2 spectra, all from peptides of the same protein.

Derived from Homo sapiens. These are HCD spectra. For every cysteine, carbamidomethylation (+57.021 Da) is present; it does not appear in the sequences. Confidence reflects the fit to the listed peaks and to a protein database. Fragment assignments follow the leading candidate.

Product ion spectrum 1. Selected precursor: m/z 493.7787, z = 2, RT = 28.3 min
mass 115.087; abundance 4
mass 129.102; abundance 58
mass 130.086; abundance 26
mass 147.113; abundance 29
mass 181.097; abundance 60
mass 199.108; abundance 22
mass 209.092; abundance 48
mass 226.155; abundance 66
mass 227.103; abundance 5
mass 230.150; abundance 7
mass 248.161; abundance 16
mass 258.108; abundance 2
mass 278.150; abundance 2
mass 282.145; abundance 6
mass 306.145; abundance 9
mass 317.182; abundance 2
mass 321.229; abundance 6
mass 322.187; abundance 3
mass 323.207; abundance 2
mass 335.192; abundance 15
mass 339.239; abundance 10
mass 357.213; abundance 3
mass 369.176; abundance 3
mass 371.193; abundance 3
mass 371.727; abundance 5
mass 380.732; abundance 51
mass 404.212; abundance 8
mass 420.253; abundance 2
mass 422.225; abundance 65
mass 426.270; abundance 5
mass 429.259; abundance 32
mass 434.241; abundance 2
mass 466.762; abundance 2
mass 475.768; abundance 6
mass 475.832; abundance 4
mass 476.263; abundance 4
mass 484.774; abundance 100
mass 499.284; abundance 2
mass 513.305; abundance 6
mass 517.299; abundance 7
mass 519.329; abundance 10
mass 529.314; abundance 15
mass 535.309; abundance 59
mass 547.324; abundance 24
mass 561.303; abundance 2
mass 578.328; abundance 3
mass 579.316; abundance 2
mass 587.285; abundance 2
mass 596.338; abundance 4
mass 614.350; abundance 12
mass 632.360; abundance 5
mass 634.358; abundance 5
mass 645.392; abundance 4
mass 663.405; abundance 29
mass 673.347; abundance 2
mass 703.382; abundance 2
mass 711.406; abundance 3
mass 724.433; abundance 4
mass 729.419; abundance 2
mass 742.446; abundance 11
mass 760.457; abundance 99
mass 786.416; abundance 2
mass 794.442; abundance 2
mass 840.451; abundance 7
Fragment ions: 129.102 y1-H2O, 130.086 y1-NH3, 147.113 y1, 199.108 a2, 209.092 b2-H2O, 226.155 PK internal, 227.103 b2, 230.150 y2-H2O, 248.161 y2, 306.145 b3-H2O, 317.182 y3-H2O, 323.207 PPK internal, 335.192 y3, 339.239 PKI internal, 371.727 y7-H2O++, 380.732 y7++, 404.212 y4-H2O, 420.253 y8-H2O++, 422.225 y4, 426.270 PKIS internal, 429.259 y8++, 434.241 b4-H2O, 484.774 parent-H2O++, 513.305 PKISS internal, 517.299 y5-H2O, 535.309 y5, 547.324 b5-H2O, 614.350 PKISST internal, 634.358 b6-H2O, 645.392 y6-H2O, 663.405 y6, 742.446 y7-H2O, 760.457 y7, 840.451 b8
Shortlist:
1. EPPKISSTK (confidence 99%)

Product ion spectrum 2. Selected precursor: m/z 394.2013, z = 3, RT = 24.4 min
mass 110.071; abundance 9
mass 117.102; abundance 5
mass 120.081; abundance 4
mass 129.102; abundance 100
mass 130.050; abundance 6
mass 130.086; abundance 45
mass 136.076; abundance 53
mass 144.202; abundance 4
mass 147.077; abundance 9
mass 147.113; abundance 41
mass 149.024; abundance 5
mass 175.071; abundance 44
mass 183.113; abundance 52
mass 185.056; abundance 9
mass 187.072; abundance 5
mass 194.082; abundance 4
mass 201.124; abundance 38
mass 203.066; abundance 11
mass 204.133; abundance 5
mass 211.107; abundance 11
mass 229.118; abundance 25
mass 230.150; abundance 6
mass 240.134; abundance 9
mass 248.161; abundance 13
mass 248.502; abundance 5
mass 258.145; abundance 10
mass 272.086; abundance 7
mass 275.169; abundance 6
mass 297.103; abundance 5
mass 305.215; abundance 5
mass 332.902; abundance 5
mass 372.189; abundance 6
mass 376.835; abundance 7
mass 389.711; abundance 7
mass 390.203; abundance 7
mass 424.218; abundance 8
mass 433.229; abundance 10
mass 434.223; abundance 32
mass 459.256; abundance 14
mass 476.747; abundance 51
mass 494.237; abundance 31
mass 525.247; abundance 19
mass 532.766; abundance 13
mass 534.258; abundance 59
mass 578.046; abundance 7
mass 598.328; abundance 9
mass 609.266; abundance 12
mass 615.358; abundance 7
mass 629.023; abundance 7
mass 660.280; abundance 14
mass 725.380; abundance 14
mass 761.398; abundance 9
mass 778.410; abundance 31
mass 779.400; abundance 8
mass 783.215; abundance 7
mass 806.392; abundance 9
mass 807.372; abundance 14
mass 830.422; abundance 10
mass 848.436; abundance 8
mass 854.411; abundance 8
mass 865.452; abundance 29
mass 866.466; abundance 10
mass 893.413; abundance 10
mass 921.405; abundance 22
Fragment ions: 129.102 y1-H2O, 130.086 y1-NH3, 136.076 immonium Y, 147.077 SS-CO internal, 147.113 y1, 175.071 SS internal, 185.056 DS-H2O internal, 201.124 a2, 203.066 DS internal, 211.107 b2-H2O, 229.118 b2, 258.145 y2-NH3, 275.169 y2, 389.711 y6++, 424.218 y7-H2O++, 433.229 y7++, 459.256 y4, 476.747 y8++, 494.237 SSYR internal, 525.247 y9-H2O++, 534.258 y9++, 598.328 y5-NH3, 615.358 y5, 761.398 y6-NH3, 778.410 y6, 848.436 y7-NH3, 865.452 y7
Shortlist:
1. IDSSYRPSQK (confidence 99%)

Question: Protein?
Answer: Integrator complex subunit 12 (INTS12, Q96CB8).

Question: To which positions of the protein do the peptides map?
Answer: IDSSYRPSQK (43-52), EPPKISSTK (55-63).

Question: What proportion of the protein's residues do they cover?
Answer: In residues: 19 of 462, or 4%.